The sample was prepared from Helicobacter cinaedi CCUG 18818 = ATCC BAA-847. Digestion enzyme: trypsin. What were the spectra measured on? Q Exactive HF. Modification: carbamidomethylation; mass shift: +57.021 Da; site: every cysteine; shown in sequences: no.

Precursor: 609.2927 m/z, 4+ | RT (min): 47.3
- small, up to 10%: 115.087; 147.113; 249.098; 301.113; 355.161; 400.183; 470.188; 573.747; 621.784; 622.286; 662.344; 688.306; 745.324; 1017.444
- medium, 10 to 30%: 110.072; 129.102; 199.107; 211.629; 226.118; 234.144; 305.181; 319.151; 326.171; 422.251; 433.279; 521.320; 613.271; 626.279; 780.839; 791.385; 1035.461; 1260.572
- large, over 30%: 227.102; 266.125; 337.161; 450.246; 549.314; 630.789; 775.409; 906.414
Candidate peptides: {"HQAIVPEVANDPQEN[Deamidated]ENDKASK": "98%"}
Modified residues: deamidation on N15 | Elemental formula: C101H160N30O40 | Calculated monoisotopic mass: 2433.1408 Da | Bonds covered: 17 of 21 | Protein match: HrgA protein (hrgA, A0AAI8MQ74) | Residues whose order the peaks leave open: H1-Q2, P6-E7, P12-Q13, N17-D18
Ion assignments: 110.072 (imm. H), 129.102 (y1-H2O), 147.113 (y1), 199.107 (internal-PE-CO), 226.118 (internal-PQ), 227.102 (internal-PE), 234.144 (y2), 249.098 (b2-NH3), 266.125 (b2), 301.113 (internal-AND), 305.181 (y3), 319.151 (b3-H2O), 326.171 (internal-VPE), 337.161 (b3), 355.161 (internal-PQE), 400.183 (internal-VAND), 422.251 (a4), 433.279 (y4), 450.246 (b4), 470.188 (internal-DPQE), 521.320 (a5), 549.314 (b5), 573.747 (y10-NH3(2+)), 621.784 (y11-H2O(2+)), 622.286 (y11-H2O(2+) M+1), 626.279 (internal-PEVAND), 630.789 (y11(2+)), 662.344 (y6), 688.306 (y12(2+)), 745.324 (y13(2+)), 775.409 (b7), 780.839 (y14(2+)), 791.385 (y7), 906.414 (y8), 1017.444 (y9-H2O), 1035.461 (y9), 1260.572 (y11)